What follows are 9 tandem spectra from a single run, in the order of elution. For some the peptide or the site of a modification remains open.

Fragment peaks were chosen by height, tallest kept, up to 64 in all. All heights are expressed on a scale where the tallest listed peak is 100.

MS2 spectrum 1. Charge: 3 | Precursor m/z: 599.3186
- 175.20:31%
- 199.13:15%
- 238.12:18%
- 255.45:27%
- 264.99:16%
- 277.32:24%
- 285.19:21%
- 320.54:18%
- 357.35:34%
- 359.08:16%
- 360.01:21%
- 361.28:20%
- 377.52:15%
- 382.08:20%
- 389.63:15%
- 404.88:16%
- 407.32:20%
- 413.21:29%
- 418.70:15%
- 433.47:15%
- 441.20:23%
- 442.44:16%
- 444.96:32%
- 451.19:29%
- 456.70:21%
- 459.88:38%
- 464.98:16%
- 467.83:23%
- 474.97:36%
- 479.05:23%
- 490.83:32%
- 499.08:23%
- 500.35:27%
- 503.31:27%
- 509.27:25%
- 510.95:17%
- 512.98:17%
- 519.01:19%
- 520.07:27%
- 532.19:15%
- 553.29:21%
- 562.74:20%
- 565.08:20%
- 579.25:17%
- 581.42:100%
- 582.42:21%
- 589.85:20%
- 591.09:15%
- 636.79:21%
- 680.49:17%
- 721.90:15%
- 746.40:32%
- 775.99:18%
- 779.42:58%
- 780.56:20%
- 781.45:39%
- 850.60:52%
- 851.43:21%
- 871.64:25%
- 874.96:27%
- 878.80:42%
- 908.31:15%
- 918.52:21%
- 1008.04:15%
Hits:
- RQQPAPTVHTTTTTTR 0.99
Share of listed intensity explained: 28%; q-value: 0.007; Protein: WGxxGxxG-CTERM domain-containing protein (DR_1067, Q9RVG2); Order not fixed by the main ion series: R1-Q2, P4-A5, P6-T7
Matched peaks:
- 175.20:31% (y1+)
- 199.13:15% (none)
- 238.12:18% (none)
- 255.45:27% (none)
- 264.99:16% (none)
- 277.32:24% (none)
- 285.19:21% (b2+)
- 320.54:18% (none)
- 357.35:34% (none)
- 359.08:16% (none)
- 360.01:21% (none)
- 361.28:20% (none)
- 377.52:15% (none)
- 382.08:20% (none)
- 389.63:15% (none)
- 404.88:16% (none)
- 407.32:20% (none)
- 413.21:29% (b3+)
- 418.70:15% (none)
- 433.47:15% (none)
- 441.20:23% (none)
- 442.44:16% (none)
- 444.96:32% (none)
- 451.19:29% (none)
- 456.70:21% (none)
- 459.88:38% (y8++)
- 464.98:16% (none)
- 467.83:23% (none)
- 474.97:36% (none)
- 479.05:23% (none)
- 490.83:32% (none)
- 499.08:23% (none)
- 500.35:27% (none)
- 503.31:27% (none)
- 509.27:25% (y9++)
- 510.95:17% (none)
- 512.98:17% (none)
- 519.01:19% (none)
- 520.07:27% (none)
- 532.19:15% (none)
- 553.29:21% (none)
- 562.74:20% (none)
- 565.08:20% (none)
- 579.25:17% (y5+)
- 581.42:100% (b5+)
- 582.42:21% (b5+ isotope)
- 589.85:20% (none)
- 591.09:15% (none)
- 636.79:21% (none)
- 680.49:17% (y6+)
- 721.90:15% (none)
- 746.40:32% (none)
- 775.99:18% (none)
- 779.42:58% (b7+)
- 780.56:20% (b7+ isotope)
- 781.45:39% (y7+)
- 850.60:52% (none)
- 851.43:21% (none)
- 871.64:25% (none)
- 874.96:27% (none)
- 878.80:42% (none)
- 908.31:15% (none)
- 918.52:21% (y8+)
- 1008.04:15% (none)

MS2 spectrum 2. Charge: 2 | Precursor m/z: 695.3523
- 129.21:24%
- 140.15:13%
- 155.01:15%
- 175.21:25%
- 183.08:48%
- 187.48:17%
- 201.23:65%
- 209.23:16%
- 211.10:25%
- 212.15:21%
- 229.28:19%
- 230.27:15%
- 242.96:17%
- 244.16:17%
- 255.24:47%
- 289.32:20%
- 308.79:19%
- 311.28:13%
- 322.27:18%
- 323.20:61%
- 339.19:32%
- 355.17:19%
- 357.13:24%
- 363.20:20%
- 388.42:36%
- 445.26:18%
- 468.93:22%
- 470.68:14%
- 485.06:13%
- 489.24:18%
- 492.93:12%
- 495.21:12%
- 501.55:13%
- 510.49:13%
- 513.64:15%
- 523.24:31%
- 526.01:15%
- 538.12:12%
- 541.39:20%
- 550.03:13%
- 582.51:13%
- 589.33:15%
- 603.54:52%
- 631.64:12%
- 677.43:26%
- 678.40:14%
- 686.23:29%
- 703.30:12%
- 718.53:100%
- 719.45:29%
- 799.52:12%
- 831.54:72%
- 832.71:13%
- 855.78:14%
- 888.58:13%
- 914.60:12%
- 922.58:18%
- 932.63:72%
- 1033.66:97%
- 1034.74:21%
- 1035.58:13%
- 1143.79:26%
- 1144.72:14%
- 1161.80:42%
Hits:
- EVQTTIN[Deamidated]NTVNR 0.95
Share of listed intensity explained: 51%; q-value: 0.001; Protein: Uncharacterized protein (DR_1483, Q9RUA8); Order not fixed by the main ion series: E1-V2
Matched peaks:
- 129.21:24% (none)
- 140.15:13% (none)
- 155.01:15% (none)
- 175.21:25% (y1+)
- 183.08:48% (none)
- 187.48:17% (none)
- 201.23:65% (a2+)
- 209.23:16% (none)
- 211.10:25% (b2-H2O+)
- 212.15:21% (none)
- 229.28:19% (b2+)
- 230.27:15% (none)
- 242.96:17% (none)
- 244.16:17% (none)
- 255.24:47% (none)
- 289.32:20% (y2+)
- 308.79:19% (none)
- 311.28:13% (none)
- 322.27:18% (none)
- 323.20:61% (none)
- 339.19:32% (b3-H2O+)
- 355.17:19% (none)
- 357.13:24% (b3+)
- 363.20:20% (none)
- 388.42:36% (y3+)
- 445.26:18% (none)
- 468.93:22% (none)
- 470.68:14% (none)
- 485.06:13% (none)
- 489.24:18% (y4+)
- 492.93:12% (none)
- 495.21:12% (none)
- 501.55:13% (none)
- 510.49:13% (none)
- 513.64:15% (none)
- 523.24:31% (none)
- 526.01:15% (none)
- 538.12:12% (none)
- 541.39:20% (b5-H2O+)
- 550.03:13% (none)
- 582.51:13% (none)
- 589.33:15% (none)
- 603.54:52% (y5+)
- 631.64:12% (none)
- 677.43:26% (none)
- 678.40:14% (none)
- 686.23:29% (none)
- 703.30:12% (none)
- 718.53:100% (y6+)
- 719.45:29% (y6+ isotope)
- 799.52:12% (none)
- 831.54:72% (y7+)
- 832.71:13% (y7+ isotope)
- 855.78:14% (none)
- 888.58:13% (none)
- 914.60:12% (y8-H2O+)
- 922.58:18% (none)
- 932.63:72% (y8+)
- 1033.66:97% (y9+)
- 1034.74:21% (y9+ isotope)
- 1035.58:13% (none)
- 1143.79:26% (y10-H2O+)
- 1144.72:14% (y10-H2O+ isotope)
- 1161.80:42% (y10+)

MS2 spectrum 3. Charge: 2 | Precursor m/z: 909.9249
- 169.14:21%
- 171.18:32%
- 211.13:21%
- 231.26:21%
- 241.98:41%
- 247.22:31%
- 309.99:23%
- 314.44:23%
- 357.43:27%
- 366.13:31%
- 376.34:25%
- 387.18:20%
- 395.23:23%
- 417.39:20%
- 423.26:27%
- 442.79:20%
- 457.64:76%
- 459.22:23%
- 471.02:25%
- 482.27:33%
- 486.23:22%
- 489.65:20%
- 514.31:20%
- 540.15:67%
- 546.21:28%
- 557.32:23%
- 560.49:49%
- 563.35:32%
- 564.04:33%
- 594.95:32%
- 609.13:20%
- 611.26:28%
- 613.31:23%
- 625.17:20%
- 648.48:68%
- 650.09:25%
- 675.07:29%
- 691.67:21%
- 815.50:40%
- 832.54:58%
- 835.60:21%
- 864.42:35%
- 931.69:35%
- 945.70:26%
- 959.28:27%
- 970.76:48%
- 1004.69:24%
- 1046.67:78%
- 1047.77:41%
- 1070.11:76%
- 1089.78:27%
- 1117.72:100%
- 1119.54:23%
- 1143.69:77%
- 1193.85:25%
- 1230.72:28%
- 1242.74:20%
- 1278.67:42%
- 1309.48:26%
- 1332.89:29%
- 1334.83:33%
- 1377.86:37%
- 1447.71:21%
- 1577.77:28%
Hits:
- LGAEDNTADVTNAGQWR as its M+1 isotope 0.99
Share of listed intensity explained: 21%; Protein: Uncharacterized protein (DR_A0369, Q9RYE9); Order not fixed by the main ion series: L1-G2, A3-E4, N6-T7, T11-A13, G14-R17
Matched peaks:
- 169.14:21% (none)
- 171.18:32% (b2+)
- 211.13:21% (none)
- 231.26:21% (none)
- 241.98:41% (none)
- 247.22:31% (none)
- 309.99:23% (none)
- 314.44:23% (none)
- 357.43:27% (none)
- 366.13:31% (none)
- 376.34:25% (none)
- 387.18:20% (none)
- 395.23:23% (none)
- 417.39:20% (none)
- 423.26:27% (none)
- 442.79:20% (none)
- 457.64:76% (none)
- 459.22:23% (none)
- 471.02:25% (none)
- 482.27:33% (none)
- 486.23:22% (b5+)
- 489.65:20% (none)
- 514.31:20% (none)
- 540.15:67% (none)
- 546.21:28% (y4+)
- 557.32:23% (none)
- 560.49:49% (none)
- 563.35:32% (none)
- 564.04:33% (none)
- 594.95:32% (none)
- 609.13:20% (none)
- 611.26:28% (none)
- 613.31:23% (none)
- 625.17:20% (none)
- 648.48:68% (none)
- 650.09:25% (none)
- 675.07:29% (none)
- 691.67:21% (none)
- 815.50:40% (none)
- 832.54:58% (y7+)
- 835.60:21% (none)
- 864.42:35% (none)
- 931.69:35% (y8+)
- 945.70:26% (none)
- 959.28:27% (none)
- 970.76:48% (none)
- 1004.69:24% (none)
- 1046.67:78% (y9+)
- 1047.77:41% (y9+ isotope)
- 1070.11:76% (none)
- 1089.78:27% (none)
- 1117.72:100% (y10+)
- 1119.54:23% (none)
- 1143.69:77% (none)
- 1193.85:25% (none)
- 1230.72:28% (none)
- 1242.74:20% (none)
- 1278.67:42% (none)
- 1309.48:26% (none)
- 1332.89:29% (y12+)
- 1334.83:33% (none)
- 1377.86:37% (none)
- 1447.71:21% (y13+)
- 1577.77:28% (none)

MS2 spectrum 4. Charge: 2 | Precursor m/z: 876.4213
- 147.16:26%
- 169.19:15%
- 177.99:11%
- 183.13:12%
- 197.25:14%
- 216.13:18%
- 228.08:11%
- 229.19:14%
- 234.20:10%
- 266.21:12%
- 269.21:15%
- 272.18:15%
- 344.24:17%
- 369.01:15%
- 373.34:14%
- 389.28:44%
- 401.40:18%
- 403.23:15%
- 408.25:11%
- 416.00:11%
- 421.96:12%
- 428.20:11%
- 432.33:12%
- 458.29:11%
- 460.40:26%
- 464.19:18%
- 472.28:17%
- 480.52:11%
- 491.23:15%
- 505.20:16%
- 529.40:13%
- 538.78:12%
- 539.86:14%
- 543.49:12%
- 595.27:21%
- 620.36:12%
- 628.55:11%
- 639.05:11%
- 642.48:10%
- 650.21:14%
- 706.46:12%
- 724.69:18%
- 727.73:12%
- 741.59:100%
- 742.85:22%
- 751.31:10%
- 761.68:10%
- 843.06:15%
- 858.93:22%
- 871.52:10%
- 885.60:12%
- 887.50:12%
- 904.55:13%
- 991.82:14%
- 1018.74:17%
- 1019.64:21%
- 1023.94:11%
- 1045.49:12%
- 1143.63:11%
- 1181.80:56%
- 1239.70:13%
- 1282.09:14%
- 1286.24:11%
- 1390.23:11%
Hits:
- GAN[Deamidated]GGGGVYNYPALAGNAK 0.75
Matched peaks:
- 147.16:26% (y1+)
- 169.19:15% (none)
- 177.99:11% (none)
- 183.13:12% (none)
- 197.25:14% (none)
- 216.13:18% (a3+)
- 228.08:11% (none)
- 229.19:14% (none)
- 234.20:10% (none)
- 266.21:12% (none)
- 269.21:15% (none)
- 272.18:15% (none)
- 344.24:17% (none)
- 369.01:15% (none)
- 373.34:14% (none)
- 389.28:44% (y4+)
- 401.40:18% (none)
- 403.23:15% (none)
- 408.25:11% (none)
- 416.00:11% (none)
- 421.96:12% (none)
- 428.20:11% (none)
- 432.33:12% (none)
- 458.29:11% (none)
- 460.40:26% (y5+)
- 464.19:18% (none)
- 472.28:17% (b7+)
- 480.52:11% (none)
- 491.23:15% (none)
- 505.20:16% (none)
- 529.40:13% (none)
- 538.78:12% (none)
- 539.86:14% (none)
- 543.49:12% (a8+)
- 595.27:21% (none)
- 620.36:12% (none)
- 628.55:11% (none)
- 639.05:11% (none)
- 642.48:10% (none)
- 650.21:14% (none)
- 706.46:12% (none)
- 724.69:18% (none)
- 727.73:12% (none)
- 741.59:100% (y8+)
- 742.85:22% (none)
- 751.31:10% (none)
- 761.68:10% (none)
- 843.06:15% (none)
- 858.93:22% (none)
- 871.52:10% (none)
- 885.60:12% (none)
- 887.50:12% (none)
- 904.55:13% (y9+)
- 991.82:14% (none)
- 1018.74:17% (y10+)
- 1019.64:21% (none)
- 1023.94:11% (none)
- 1045.49:12% (none)
- 1143.63:11% (none)
- 1181.80:56% (y11+)
- 1239.70:13% (none)
- 1282.09:14% (none)
- 1286.24:11% (none)
- 1390.23:11% (none)

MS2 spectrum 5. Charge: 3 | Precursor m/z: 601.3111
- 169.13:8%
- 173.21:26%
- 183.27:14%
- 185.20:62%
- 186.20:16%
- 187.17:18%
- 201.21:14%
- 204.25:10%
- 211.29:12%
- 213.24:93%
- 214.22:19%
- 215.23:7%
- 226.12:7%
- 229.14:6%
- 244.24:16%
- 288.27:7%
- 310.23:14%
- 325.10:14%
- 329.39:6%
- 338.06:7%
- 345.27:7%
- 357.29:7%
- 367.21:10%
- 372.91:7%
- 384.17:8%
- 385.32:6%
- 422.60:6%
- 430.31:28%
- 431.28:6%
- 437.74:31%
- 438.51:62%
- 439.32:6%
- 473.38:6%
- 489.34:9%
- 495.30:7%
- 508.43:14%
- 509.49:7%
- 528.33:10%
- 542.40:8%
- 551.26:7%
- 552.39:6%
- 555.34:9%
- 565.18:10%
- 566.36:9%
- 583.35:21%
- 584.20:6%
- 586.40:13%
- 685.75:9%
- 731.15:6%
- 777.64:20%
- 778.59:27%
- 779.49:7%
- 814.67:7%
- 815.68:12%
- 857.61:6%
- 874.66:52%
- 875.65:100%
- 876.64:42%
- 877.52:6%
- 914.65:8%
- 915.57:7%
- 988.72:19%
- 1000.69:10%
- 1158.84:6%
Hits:
- GGDTVTLNETDLTQIPK 0.30
- NMVAGGILGDKSGSGFYK as its M+1 isotope 0.15
Different peptides fit this precursor.
Matched peaks, taking the likeliest candidate:
- 169.13:8% (none)
- 173.21:26% (none)
- 183.27:14% (none)
- 185.20:62% (none)
- 186.20:16% (none)
- 187.17:18% (none)
- 201.21:14% (none)
- 204.25:10% (none)
- 211.29:12% (none)
- 213.24:93% (none)
- 214.22:19% (none)
- 215.23:7% (none)
- 226.12:7% (none)
- 229.14:6% (none)
- 244.24:16% (y2+)
- 288.27:7% (none)
- 310.23:14% (none)
- 325.10:14% (none)
- 329.39:6% (none)
- 338.06:7% (none)
- 345.27:7% (none)
- 357.29:7% (y3+)
- 367.21:10% (none)
- 372.91:7% (none)
- 384.17:8% (none)
- 385.32:6% (none)
- 422.60:6% (none)
- 430.31:28% (b5+)
- 431.28:6% (b5+ isotope)
- 437.74:31% (none)
- 438.51:62% (none)
- 439.32:6% (none)
- 473.38:6% (none)
- 489.34:9% (none)
- 495.30:7% (none)
- 508.43:14% (none)
- 509.49:7% (none)
- 528.33:10% (none)
- 542.40:8% (none)
- 551.26:7% (none)
- 552.39:6% (none)
- 555.34:9% (none)
- 565.18:10% (none)
- 566.36:9% (none)
- 583.35:21% (none)
- 584.20:6% (none)
- 586.40:13% (y5+)
- 685.75:9% (none)
- 731.15:6% (none)
- 777.64:20% (none)
- 778.59:27% (none)
- 779.49:7% (none)
- 814.67:7% (y7+)
- 815.68:12% (none)
- 857.61:6% (none)
- 874.66:52% (none)
- 875.65:100% (none)
- 876.64:42% (none)
- 877.52:6% (none)
- 914.65:8% (none)
- 915.57:7% (none)
- 988.72:19% (b10+)
- 1000.69:10% (none)
- 1158.84:6% (y10+)

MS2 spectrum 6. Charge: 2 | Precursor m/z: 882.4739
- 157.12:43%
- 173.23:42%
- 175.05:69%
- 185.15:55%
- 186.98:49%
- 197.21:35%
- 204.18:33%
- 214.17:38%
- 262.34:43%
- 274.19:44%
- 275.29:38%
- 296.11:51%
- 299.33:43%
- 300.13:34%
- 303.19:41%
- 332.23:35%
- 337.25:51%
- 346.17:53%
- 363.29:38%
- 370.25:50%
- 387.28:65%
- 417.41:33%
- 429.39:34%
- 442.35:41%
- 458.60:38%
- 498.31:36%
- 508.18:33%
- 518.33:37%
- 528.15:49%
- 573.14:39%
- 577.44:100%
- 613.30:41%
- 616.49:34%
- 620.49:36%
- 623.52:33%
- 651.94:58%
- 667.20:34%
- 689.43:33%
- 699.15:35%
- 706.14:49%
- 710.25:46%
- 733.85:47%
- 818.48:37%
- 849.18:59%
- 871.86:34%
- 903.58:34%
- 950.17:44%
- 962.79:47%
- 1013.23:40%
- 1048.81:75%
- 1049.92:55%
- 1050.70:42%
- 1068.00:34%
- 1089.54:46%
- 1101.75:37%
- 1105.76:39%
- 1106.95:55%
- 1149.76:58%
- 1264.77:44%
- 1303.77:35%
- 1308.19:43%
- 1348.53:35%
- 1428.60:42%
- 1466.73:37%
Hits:
- IAIVNM[Oxidation]GSLFQ[Deamidated]QVAQK 0.85
- IAIVN[Deamidated]M[Oxidation]GSLFQQVAQK 0.05
- IAIVNM[Oxidation]GSLFQQ[Deamidated]VAQK 0.05
Same sequence; the site is what is uncertain.
Share of listed intensity explained: 10%; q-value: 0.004; Order not fixed by the main ion series: I1-A2, V4-M6, G7-S8, L9-V13, A14-K16
Matched peaks, taking the likeliest candidate:
- 157.12:43% (a2+)
- 173.23:42% (none)
- 175.05:69% (none)
- 185.15:55% (b2+)
- 186.98:49% (none)
- 197.21:35% (none)
- 204.18:33% (none)
- 214.17:38% (none)
- 262.34:43% (none)
- 274.19:44% (none)
- 275.29:38% (none)
- 296.11:51% (none)
- 299.33:43% (none)
- 300.13:34% (none)
- 303.19:41% (none)
- 332.23:35% (none)
- 337.25:51% (none)
- 346.17:53% (y3+)
- 363.29:38% (none)
- 370.25:50% (none)
- 387.28:65% (none)
- 417.41:33% (none)
- 429.39:34% (none)
- 442.35:41% (none)
- 458.60:38% (none)
- 498.31:36% (none)
- 508.18:33% (none)
- 518.33:37% (none)
- 528.15:49% (none)
- 573.14:39% (none)
- 577.44:100% (none)
- 613.30:41% (none)
- 616.49:34% (none)
- 620.49:36% (none)
- 623.52:33% (none)
- 651.94:58% (none)
- 667.20:34% (none)
- 689.43:33% (none)
- 699.15:35% (none)
- 706.14:49% (none)
- 710.25:46% (none)
- 733.85:47% (none)
- 818.48:37% (none)
- 849.18:59% (none)
- 871.86:34% (none)
- 903.58:34% (none)
- 950.17:44% (none)
- 962.79:47% (y8+)
- 1013.23:40% (none)
- 1048.81:75% (none)
- 1049.92:55% (none)
- 1050.70:42% (none)
- 1068.00:34% (none)
- 1089.54:46% (none)
- 1101.75:37% (none)
- 1105.76:39% (none)
- 1106.95:55% (y10+)
- 1149.76:58% (none)
- 1264.77:44% (none)
- 1303.77:35% (none)
- 1308.19:43% (none)
- 1348.53:35% (none)
- 1428.60:42% (none)
- 1466.73:37% (y13+)

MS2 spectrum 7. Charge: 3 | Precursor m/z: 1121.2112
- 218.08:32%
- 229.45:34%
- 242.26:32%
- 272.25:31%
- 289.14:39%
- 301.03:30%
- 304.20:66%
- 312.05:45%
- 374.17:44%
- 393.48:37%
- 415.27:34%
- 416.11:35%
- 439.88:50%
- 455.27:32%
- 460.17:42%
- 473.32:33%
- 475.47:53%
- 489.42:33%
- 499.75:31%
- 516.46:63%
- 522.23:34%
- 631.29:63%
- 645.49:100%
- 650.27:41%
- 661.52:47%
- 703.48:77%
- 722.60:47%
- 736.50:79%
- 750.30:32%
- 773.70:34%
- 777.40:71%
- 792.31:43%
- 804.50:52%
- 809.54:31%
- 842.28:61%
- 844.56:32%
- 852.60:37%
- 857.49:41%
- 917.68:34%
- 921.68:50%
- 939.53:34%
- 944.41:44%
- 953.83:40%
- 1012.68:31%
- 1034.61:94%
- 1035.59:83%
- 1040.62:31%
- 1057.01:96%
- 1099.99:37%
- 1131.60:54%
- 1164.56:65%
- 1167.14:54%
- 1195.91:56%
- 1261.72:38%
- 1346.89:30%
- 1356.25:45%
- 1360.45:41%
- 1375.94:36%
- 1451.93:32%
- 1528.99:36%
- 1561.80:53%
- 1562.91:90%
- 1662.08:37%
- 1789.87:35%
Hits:
- VIVGDPEYTVTQGEVLVDGQNILEM[Oxidation]EPDER as its M+1 isotope 0.90
Share of listed intensity explained: 21%; Protein: ABC transporter, ATP-binding protein, Ycf16 family (DR_2107, Q9RSL7); Order not fixed by the main ion series: V1-V17, D18-Q20, N21-I22, P27-D28, E29-R30
Matched peaks:
- 218.08:32% (none)
- 229.45:34% (none)
- 242.26:32% (none)
- 272.25:31% (none)
- 289.14:39% (none)
- 301.03:30% (none)
- 304.20:66% (y2+)
- 312.05:45% (none)
- 374.17:44% (none)
- 393.48:37% (none)
- 415.27:34% (none)
- 416.11:35% (none)
- 439.88:50% (none)
- 455.27:32% (none)
- 460.17:42% (none)
- 473.32:33% (none)
- 475.47:53% (none)
- 489.42:33% (none)
- 499.75:31% (none)
- 516.46:63% (y4+)
- 522.23:34% (none)
- 631.29:63% (none)
- 645.49:100% (y5+)
- 650.27:41% (none)
- 661.52:47% (none)
- 703.48:77% (none)
- 722.60:47% (none)
- 736.50:79% (none)
- 750.30:32% (none)
- 773.70:34% (none)
- 777.40:71% (none)
- 792.31:43% (y6+)
- 804.50:52% (none)
- 809.54:31% (none)
- 842.28:61% (b16-H2O++)
- 844.56:32% (none)
- 852.60:37% (none)
- 857.49:41% (none)
- 917.68:34% (none)
- 921.68:50% (y7+)
- 939.53:34% (none)
- 944.41:44% (none)
- 953.83:40% (none)
- 1012.68:31% (none)
- 1034.61:94% (y8+)
- 1035.59:83% (none)
- 1040.62:31% (none)
- 1057.01:96% (none)
- 1099.99:37% (none)
- 1131.60:54% (none)
- 1164.56:65% (b22++)
- 1167.14:54% (none)
- 1195.91:56% (none)
- 1261.72:38% (y10+)
- 1346.89:30% (none)
- 1356.25:45% (none)
- 1360.45:41% (none)
- 1375.94:36% (none)
- 1451.93:32% (none)
- 1528.99:36% (none)
- 1561.80:53% (y13+)
- 1562.91:90% (none)
- 1662.08:37% (none)
- 1789.87:35% (none)

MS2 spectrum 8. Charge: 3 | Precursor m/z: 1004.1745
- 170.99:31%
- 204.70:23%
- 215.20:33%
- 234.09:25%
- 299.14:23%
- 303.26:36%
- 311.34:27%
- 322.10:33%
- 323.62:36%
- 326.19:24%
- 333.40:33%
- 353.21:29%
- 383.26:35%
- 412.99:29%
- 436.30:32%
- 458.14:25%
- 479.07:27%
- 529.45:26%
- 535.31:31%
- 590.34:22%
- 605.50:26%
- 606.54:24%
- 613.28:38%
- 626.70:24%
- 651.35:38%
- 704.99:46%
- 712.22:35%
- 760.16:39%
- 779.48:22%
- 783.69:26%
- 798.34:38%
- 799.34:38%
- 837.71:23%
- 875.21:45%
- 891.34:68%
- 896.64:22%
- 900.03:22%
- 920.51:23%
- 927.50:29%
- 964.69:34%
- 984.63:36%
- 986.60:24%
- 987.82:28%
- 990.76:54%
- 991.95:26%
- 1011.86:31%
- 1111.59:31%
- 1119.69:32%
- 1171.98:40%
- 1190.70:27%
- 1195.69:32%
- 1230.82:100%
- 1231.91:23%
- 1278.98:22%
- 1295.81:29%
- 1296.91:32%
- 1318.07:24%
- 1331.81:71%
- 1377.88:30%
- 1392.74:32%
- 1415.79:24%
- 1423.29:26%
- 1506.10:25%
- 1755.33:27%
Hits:
- [Formyl]-DKPEDAVLDVQGIATVTPAIVQAC[Carbamidomethyl]TQDK 0.25
Matched peaks:
- 170.99:31% (none)
- 204.70:23% (none)
- 215.20:33% (none)
- 234.09:25% (none)
- 299.14:23% (none)
- 303.26:36% (none)
- 311.34:27% (none)
- 322.10:33% (none)
- 323.62:36% (none)
- 326.19:24% (y5++)
- 333.40:33% (none)
- 353.21:29% (none)
- 383.26:35% (none)
- 412.99:29% (none)
- 436.30:32% (none)
- 458.14:25% (none)
- 479.07:27% (none)
- 529.45:26% (none)
- 535.31:31% (none)
- 590.34:22% (none)
- 605.50:26% (none)
- 606.54:24% (none)
- 613.28:38% (b5+)
- 626.70:24% (none)
- 651.35:38% (y5+)
- 704.99:46% (b13++)
- 712.22:35% (none)
- 760.16:39% (none)
- 779.48:22% (none)
- 783.69:26% (b7+)
- 798.34:38% (none)
- 799.34:38% (none)
- 837.71:23% (none)
- 875.21:45% (none)
- 891.34:68% (b17++)
- 896.64:22% (b8+)
- 900.03:22% (none)
- 920.51:23% (none)
- 927.50:29% (none)
- 964.69:34% (none)
- 984.63:36% (none)
- 986.60:24% (none)
- 987.82:28% (none)
- 990.76:54% (none)
- 991.95:26% (none)
- 1011.86:31% (none)
- 1111.59:31% (none)
- 1119.69:32% (none)
- 1171.98:40% (none)
- 1190.70:27% (y23-H2O++)
- 1195.69:32% (none)
- 1230.82:100% (y11+)
- 1231.91:23% (y11+ isotope)
- 1278.98:22% (none)
- 1295.81:29% (b12+)
- 1296.91:32% (none)
- 1318.07:24% (none)
- 1331.81:71% (y12+)
- 1377.88:30% (none)
- 1392.74:32% (none)
- 1415.79:24% (none)
- 1423.29:26% (none)
- 1506.10:25% (none)
- 1755.33:27% (none)

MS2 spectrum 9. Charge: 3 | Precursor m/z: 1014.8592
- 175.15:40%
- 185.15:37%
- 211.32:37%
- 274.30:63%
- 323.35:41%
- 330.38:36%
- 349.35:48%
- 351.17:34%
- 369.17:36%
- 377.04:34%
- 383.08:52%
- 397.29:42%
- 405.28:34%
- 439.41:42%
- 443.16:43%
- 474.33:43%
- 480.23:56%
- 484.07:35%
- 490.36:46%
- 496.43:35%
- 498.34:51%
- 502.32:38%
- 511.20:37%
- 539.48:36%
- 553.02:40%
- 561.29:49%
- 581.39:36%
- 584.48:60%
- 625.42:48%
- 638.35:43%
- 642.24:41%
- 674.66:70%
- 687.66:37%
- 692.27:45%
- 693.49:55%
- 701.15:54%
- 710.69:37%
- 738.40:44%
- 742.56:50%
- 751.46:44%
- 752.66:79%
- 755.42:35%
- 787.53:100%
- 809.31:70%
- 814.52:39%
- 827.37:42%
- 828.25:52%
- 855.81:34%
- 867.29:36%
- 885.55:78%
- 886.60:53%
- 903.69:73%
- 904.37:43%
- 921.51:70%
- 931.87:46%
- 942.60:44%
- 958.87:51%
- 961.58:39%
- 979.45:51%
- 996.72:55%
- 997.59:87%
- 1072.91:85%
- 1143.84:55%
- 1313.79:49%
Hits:
- VETQGSVGTADALTPSEIAAADAVILATDVR as its M+1 isotope 0.90
Share of listed intensity explained: 17%; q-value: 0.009; Protein: PTS system, fructose-specific IIBC component (DR_B0073, Q9RZP7); Order not fixed by the main ion series: V1-T3, Q4-A20, D22-V24, T28-D29
Matched peaks:
- 175.15:40% (y1+)
- 185.15:37% (none)
- 211.32:37% (none)
- 274.30:63% (y2+)
- 323.35:41% (none)
- 330.38:36% (b3+)
- 349.35:48% (none)
- 351.17:34% (none)
- 369.17:36% (none)
- 377.04:34% (none)
- 383.08:52% (none)
- 397.29:42% (none)
- 405.28:34% (none)
- 439.41:42% (none)
- 443.16:43% (none)
- 474.33:43% (none)
- 480.23:56% (none)
- 484.07:35% (none)
- 490.36:46% (y4+)
- 496.43:35% (none)
- 498.34:51% (none)
- 502.32:38% (none)
- 511.20:37% (none)
- 539.48:36% (none)
- 553.02:40% (none)
- 561.29:49% (y5+)
- 581.39:36% (none)
- 584.48:60% (none)
- 625.42:48% (none)
- 638.35:43% (none)
- 642.24:41% (none)
- 674.66:70% (y6+)
- 687.66:37% (none)
- 692.27:45% (none)
- 693.49:55% (none)
- 701.15:54% (none)
- 710.69:37% (none)
- 738.40:44% (none)
- 742.56:50% (none)
- 751.46:44% (none)
- 752.66:79% (none)
- 755.42:35% (none)
- 787.53:100% (y7+)
- 809.31:70% (none)
- 814.52:39% (none)
- 827.37:42% (none)
- 828.25:52% (none)
- 855.81:34% (none)
- 867.29:36% (none)
- 885.55:78% (none)
- 886.60:53% (none)
- 903.69:73% (none)
- 904.37:43% (none)
- 921.51:70% (none)
- 931.87:46% (none)
- 942.60:44% (none)
- 958.87:51% (none)
- 961.58:39% (none)
- 979.45:51% (none)
- 996.72:55% (none)
- 997.59:87% (none)
- 1072.91:85% (y10+)
- 1143.84:55% (y11+)
- 1313.79:49% (none)

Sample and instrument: Digestion: trypsin. Frag. method: HCD. Fragment m/z values are accurate only to about 0.5.